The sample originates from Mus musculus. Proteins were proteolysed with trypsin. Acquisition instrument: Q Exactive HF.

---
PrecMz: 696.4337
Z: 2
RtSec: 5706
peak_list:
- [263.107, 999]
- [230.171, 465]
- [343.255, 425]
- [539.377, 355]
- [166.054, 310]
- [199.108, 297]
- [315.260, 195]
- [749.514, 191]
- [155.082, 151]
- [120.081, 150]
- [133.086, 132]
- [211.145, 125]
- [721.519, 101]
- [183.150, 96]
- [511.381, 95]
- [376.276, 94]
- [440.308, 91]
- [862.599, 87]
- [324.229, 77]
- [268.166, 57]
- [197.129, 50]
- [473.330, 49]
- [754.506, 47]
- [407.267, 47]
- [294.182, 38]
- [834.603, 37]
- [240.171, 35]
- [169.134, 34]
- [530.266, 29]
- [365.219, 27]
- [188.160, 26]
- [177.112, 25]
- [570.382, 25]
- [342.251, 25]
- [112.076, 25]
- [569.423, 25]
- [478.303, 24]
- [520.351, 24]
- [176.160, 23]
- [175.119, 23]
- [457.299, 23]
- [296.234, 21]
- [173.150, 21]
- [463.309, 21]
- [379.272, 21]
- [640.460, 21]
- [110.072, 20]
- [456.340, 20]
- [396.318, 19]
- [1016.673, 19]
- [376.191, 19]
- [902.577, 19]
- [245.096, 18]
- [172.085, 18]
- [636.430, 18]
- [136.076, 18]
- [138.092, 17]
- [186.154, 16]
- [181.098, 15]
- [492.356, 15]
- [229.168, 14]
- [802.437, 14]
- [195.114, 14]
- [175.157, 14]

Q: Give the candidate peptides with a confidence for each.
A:
1. (+229.16)-IPVPILPGLPM(+15.99)	high
2. (+229.16)-IPVPILPGLP(+15.99)M	very low

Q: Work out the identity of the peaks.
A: 155.082 -> internal PG, 166.054 -> y1, 169.134 -> internal PV-CO, 183.150 -> internal PI-CO, 197.129 -> internal PV, 199.108 -> y2-CH4SO, 211.145 -> internal PI, 230.171 -> tag ion, 245.096 -> y2-H2O, 263.107 -> y2, 268.166 -> internal LPG, 294.182 -> internal PVP, 315.260 -> a1, 324.229 -> internal PIL, 343.255 -> b1, 365.219 -> internal PGLP, 376.191 -> y3, 407.267 -> internal PVPI, 440.308 -> b2, 478.303 -> internal PILPG, 511.381 -> a3, 520.351 -> internal PVPIL, 530.266 -> y5, 539.377 -> b3, 636.430 -> b4, 721.519 -> a5, 749.514 -> b5, 834.603 -> a6, 862.599 -> b6, 1016.673 -> b8

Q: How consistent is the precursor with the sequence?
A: Calculation gives m/z 696.4303, hence an error of +4.9 ppm.

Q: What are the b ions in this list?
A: b1, b2, b3, b4, b5, b6 and b8.